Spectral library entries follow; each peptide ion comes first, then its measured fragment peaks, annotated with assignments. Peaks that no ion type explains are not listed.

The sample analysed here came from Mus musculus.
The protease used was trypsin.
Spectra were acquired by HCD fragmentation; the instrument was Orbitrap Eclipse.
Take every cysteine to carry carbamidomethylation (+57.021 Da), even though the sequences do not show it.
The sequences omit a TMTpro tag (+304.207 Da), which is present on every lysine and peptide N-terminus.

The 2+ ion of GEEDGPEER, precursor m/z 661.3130
1. 112.087=0.015 imm R-NH3
2. 155.082=0.021 internal GP
3. 158.092=0.025 y1-NH3
4. 175.119=0.193 y1
5. 227.103=0.034 internal PE
6. 284.124=0.028 internal GPE
7. 287.135=0.026 y2-NH3
8. 304.162=0.241 y2
9. 305.215=0.017 intact tag
10. 356.145=0.022 internal PEE
11. 362.236=0.025 b1
12. 413.167=0.018 internal GPEE
13. 463.283=0.014 a2
14. 491.279=0.045 b2
15. 513.230=0.031 y4-NH3
16. 530.257=0.042 y4
17. 569.268=0.017 y5-H2O
18. 570.252=0.074 y5-NH3
19. 587.278=1.000 y5
20. 592.326=0.012 a3
21. 620.321=0.042 b3
22. 652.308=0.013 prec-H2O^2
23. 685.278=0.016 y6-NH3
24. 702.305=0.059 y6
25. 735.348=0.198 b4
26. 774.359=0.015 b5-H2O
27. 792.369=0.113 b5
28. 831.347=0.050 y7
29. 990.468=0.019 a7
30. 1018.463=0.047 b7
P(correct): 99%

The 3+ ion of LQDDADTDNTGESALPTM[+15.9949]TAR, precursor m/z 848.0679
1. 159.076=0.066 internal TG
2. 175.119=0.165 y1
3. 187.071=0.057 internal DA
4. 199.071=0.112 internal DT-H2O
5. 216.098=0.087 internal NT
6. 217.082=0.110 internal DT
7. 305.214=0.054 intact tag
8. 331.125=0.066 internal TDN
9. 346.673=0.085 y6^2
10. 347.203=0.070 y3
11. 390.303=0.077 a1
12. 418.298=0.312 b1
13. 546.357=0.268 b2
14. 595.286=0.062 y5
15. 628.341=1.000 y6-CH4SO
16. 661.383=0.216 b3
17. 692.339=0.841 y6
18. 741.425=0.290 y7-CH4SO
19. 776.410=0.454 b4
20. 805.423=0.195 y7
21. 812.462=0.220 y8-CH4SO
22. 876.459=0.105 y8
23. 899.494=0.348 y9-CH4SO
24. 962.474=0.532 b6
25. 963.490=0.214 y9
26. 1028.536=0.104 y10-CH4SO
27. 1045.509=0.043 b7-H2O
28. 1063.522=0.130 b7
29. 1085.557=0.329 y11-CH4SO
30. 1092.531=0.046 y10
31. 1149.555=0.137 y11
32. 1160.540=0.043 b8-H2O
33. 1178.548=0.306 b8
34. 1186.602=0.150 y12-CH4SO
35. 1250.601=0.072 y12
36. 1292.591=0.138 b9
P(correct): 99%

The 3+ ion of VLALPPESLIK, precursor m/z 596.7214
1. 167.118=0.032 internal PP-CO
2. 183.149=0.100 internal LP-CO
3. 195.112=0.082 internal PP
4. 211.144=0.067 internal LP
5. 227.102=0.055 internal PE
6. 296.124=0.048 internal PES-H2O
7. 305.214=0.073 intact tag
8. 314.134=0.050 internal PES
9. 324.155=0.157 internal PPE
10. 376.287=0.103 a1
11. 404.282=0.410 b1
12. 411.187=0.121 internal PPES
13. 427.218=0.034 internal PESL
14. 451.319=0.695 y1
15. 495.811=0.056 y6^2
16. 517.366=0.245 b2
17. 524.272=0.037 internal PPESL
18. 544.337=0.340 y7^2
19. 560.409=0.050 a3
20. 564.403=0.542 y2
21. 588.403=0.918 b3
22. 637.355=0.027 internal PPESLI
23. 673.492=0.087 a4
24. 677.487=0.077 y3
25. 701.487=1.000 b4
26. 764.519=0.123 y4
27. 893.562=0.042 y5
28. 990.614=0.129 y6
P(correct): 99%

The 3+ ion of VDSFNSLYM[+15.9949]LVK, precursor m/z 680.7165
1. 120.081=0.199 imm F
2. 136.076=0.350 imm Y
3. 184.071=0.078 internal NS-H2O
4. 202.082=0.033 internal NS
5. 233.132=0.087 internal M[+15.9949]L-CO
6. 261.127=0.040 internal M[+15.9949]L
7. 262.119=0.040 internal FN
8. 305.215=0.112 intact tag
9. 311.106=0.158 internal YM[+15.9949]
10. 360.194=0.047 internal M[+15.9949]LV
11. 376.288=0.033 a1
12. 404.283=0.125 b1
13. 424.190=0.064 internal LYM[+15.9949]
14. 451.320=1.000 y1
15. 519.310=0.198 b2
16. 550.388=0.727 y2
17. 588.331=0.079 b3-H2O
18. 606.341=0.301 b3
19. 663.472=0.341 y3
20. 725.414=0.059 a4
21. 735.399=0.050 b4-H2O
22. 746.509=0.133 y4-CH4SO
23. 753.409=0.334 b4
24. 810.507=0.090 y4
25. 867.452=0.211 b5
26. 909.571=0.089 y5-CH4SO
27. 926.490=0.050 a6
28. 936.473=0.389 b6-H2O
29. 954.483=0.397 b6
30. 973.571=0.043 y5
31. 1039.571=0.059 a7
32. 1049.557=0.104 b7-H2O
33. 1067.567=0.198 b7
P(correct): 99%